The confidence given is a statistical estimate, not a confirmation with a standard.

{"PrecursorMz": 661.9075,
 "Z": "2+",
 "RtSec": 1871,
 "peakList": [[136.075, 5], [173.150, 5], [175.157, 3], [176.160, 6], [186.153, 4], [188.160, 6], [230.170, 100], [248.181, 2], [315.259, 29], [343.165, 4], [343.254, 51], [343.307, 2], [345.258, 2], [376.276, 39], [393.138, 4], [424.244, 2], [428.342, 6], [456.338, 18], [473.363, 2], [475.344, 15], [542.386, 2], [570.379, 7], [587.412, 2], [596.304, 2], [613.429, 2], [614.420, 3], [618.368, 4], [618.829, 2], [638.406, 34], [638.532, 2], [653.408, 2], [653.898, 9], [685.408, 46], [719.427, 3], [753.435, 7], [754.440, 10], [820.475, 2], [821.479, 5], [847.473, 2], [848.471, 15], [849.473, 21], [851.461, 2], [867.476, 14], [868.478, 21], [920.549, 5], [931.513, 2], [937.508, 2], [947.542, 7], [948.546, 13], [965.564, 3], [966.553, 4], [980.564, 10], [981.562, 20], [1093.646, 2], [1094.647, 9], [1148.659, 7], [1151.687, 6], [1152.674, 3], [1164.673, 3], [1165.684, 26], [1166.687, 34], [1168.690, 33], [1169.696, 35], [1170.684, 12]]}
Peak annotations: y1+ = 376.276, y2+ = 475.344, y3+ = 638.406, y4+ = 753.435, y5+ = 867.476, y6+ = 980.564, b1+ = 343.254, b2+ = 456.338, b3+ = 570.379, b4+ = 685.408, b5+ = 848.471, b6+ = 947.542, y5-H2O+ = 849.473, a1+ = 315.259, a2+ = 428.342, a3+ = 542.386, a5+ = 820.475, internal NDY = 393.138, imm(Y) = 136.075, cleaved tag = 230.170
Sequence: [+229.1629]-LINDYVK[+229.1629]
Probability: 99%
Modified residues: a TMT 6/10/11-plex tag on the N-terminus and a TMT 6/10/11-plex tag on K7
Formula: C56[13C]8H105N11[15N]2O16
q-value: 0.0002
Source protein: Alpha-1-antichymotrypsin (SERPINA3, P01011)
Protein positions: 179-185
Protein's organism: Homo sapiens
Measured neutral mass: 1321.800 Da

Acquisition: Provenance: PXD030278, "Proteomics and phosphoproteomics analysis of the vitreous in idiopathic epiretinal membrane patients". The sample comes from Homo sapiens. The study characterizes the vitreous proteome and phosphoproteome of patients with idiopathic epiretinal membrane, compared with patients with idiopathic macular hole as controls, to find fibrosis-related biomarkers and therapeutic targets. Samples were TMT-labelled and pooled, with parallel reaction monitoring used for verification. Conditions of this sample: material: vitreous humor. Cleaved with trypsin. Precursors were fragmented using HCD; instrument: Orbitrap Exploris 480.